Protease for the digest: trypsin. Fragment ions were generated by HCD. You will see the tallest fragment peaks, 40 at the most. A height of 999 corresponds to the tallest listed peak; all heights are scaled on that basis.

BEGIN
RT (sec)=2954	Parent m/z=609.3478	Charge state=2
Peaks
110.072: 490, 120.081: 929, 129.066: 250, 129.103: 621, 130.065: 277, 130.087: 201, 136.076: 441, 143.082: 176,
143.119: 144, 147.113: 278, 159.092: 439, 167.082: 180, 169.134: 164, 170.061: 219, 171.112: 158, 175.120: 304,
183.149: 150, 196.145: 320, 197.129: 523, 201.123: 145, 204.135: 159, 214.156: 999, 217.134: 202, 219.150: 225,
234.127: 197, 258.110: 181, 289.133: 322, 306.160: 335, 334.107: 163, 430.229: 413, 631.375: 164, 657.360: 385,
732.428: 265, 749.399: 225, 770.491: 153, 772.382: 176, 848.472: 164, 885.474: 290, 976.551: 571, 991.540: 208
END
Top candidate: QIPFTGILSNK
Assignment confidence: fairly confident
Could also be: n/a
Chemical formula: C56H92N14O16
Monoisotopic mass: 1216.6816 Da
Precursor error: -0.4 ppm
Bonds covered: 4 of 10
Precursor neutral mass: 1216.681 Da
Stretches of unproven order: Q1-I2, P3-F4, G6-N10
Assignments: 147.113 y(1) | 631.375 y(6) | 732.428 y(7) | 976.551 y(9) | 129.103 y(1)-H2O | 130.087 y(1)-NH3 | 214.156 a(2) | 120.081 immonium F